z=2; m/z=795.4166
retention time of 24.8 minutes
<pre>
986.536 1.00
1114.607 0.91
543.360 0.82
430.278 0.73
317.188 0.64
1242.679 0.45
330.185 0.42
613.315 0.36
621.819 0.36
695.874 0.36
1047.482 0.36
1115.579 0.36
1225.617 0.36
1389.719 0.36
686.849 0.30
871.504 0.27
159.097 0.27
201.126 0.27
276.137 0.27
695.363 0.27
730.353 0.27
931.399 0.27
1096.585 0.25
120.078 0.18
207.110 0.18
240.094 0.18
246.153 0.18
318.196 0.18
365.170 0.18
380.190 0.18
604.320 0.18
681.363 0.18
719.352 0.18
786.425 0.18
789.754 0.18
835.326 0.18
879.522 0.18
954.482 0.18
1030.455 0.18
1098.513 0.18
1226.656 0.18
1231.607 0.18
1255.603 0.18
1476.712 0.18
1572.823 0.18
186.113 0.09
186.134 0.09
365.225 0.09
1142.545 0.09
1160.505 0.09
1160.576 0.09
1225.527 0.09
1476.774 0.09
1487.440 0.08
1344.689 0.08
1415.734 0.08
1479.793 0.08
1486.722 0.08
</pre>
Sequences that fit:
1. ISFQQDNDVLLAAR (99%)
Formula: C69H112N20O23; Calculated mass: 1588.8209 Da; Error: -1.4 ppm; Cleavages seen: 11 of 13; Order not shown by the fragments: N7-V9
Marked peaks: 246.153 y2; 317.188 y3; 430.278 y4; 543.360 y5; 871.504 y8; 986.536 y9; 1114.607 y10; 621.819 y11++; 1389.719 y12; 695.363 y12++; 1476.774 y13; 201.126 b2; 604.320 b5; 719.352 b6; 1047.482 b9; 1160.576 b10; 1344.689 b12; 1415.734 b13; 1096.585 y10-H2O; 1225.617 y11-NH3; 613.315 y11-NH3++; 686.849 y12-NH3++; 730.353 y13-NH3++; 330.185 b3-H2O; 931.399 b8-NH3; 1030.455 b9-NH3; 1142.545 b10-H2O; 786.425 p-H2O++; 276.137 FQ internal

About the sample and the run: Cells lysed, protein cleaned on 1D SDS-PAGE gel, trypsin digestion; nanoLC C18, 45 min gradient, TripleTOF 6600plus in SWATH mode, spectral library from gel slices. Experimental condition: organism: Schwanniomyces etchellsii; strain: CECT 11406; material: yeast cells. Proteolysis: trypsin. Analysis was carried out on TripleTOF 6600+.